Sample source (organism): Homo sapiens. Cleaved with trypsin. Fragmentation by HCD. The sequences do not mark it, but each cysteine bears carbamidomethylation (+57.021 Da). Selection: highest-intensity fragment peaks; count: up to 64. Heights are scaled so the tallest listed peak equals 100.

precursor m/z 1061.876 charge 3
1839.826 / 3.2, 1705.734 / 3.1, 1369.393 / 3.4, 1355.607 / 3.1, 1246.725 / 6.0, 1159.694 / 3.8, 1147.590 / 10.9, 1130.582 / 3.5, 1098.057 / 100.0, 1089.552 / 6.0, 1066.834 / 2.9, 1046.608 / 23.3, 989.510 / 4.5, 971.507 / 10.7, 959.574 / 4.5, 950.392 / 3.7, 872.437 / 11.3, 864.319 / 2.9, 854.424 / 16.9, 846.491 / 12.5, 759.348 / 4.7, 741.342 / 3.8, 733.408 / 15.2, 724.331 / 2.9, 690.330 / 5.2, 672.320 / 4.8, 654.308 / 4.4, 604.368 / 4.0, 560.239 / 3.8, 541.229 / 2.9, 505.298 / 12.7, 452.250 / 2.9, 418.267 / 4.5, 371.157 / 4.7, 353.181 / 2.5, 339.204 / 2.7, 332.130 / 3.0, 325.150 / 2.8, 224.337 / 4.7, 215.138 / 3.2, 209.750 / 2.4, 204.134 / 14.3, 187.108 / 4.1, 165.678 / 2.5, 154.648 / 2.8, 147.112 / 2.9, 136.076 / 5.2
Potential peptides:
1. SVESSSISLVPGTDYGTQESISLLEVSTLGK - firm
PTMs: none | Monoisotopic mass: 3182.6082 Da | Intensity explained: 76% | Bonds covered: 15 of 30 | Organism: Homo sapiens | Precursor neutral mass: 3182.606 Da | Order taken from the database: S1-V2, E3-I7, S8-L9, P11-E19, T28-L29
Interpreted peaks: Y immonium 136.076; y(1) 147.112; b(2) 187.108; y(2) 204.134; internal-TL 215.138; internal-PGTD 371.157; y(4) 418.267; y(5) 505.298; y(6) 604.368; b(7)-H2O 672.320; b(7) 690.330; y(7) 733.408; b(8)-H2O 759.348; y(8) 846.491; b(9)-H2O 872.437; y(9) 959.574; b(10)-H2O 971.507; b(10) 989.510; y(10) 1046.608; y(21)-NH3++ 1089.552; y(21)++ 1098.057; y(22)++ 1147.590; y(11) 1159.694; y(12) 1246.725